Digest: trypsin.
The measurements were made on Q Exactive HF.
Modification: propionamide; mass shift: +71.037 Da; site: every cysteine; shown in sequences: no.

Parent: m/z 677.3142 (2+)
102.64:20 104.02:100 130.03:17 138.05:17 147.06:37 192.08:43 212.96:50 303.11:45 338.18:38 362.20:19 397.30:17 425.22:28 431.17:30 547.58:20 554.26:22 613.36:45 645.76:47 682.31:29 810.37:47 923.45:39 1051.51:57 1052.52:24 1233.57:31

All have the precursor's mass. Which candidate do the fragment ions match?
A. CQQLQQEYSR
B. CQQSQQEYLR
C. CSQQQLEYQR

A, which is CQQLQQEYSR.

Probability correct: 99%
Peak labels:
ion	m/z
y3	425.22
y4	554.26
y5	682.31
y6	810.37
y7	923.45
y8	1051.51
b2	303.11
b3	431.17
a1	147.06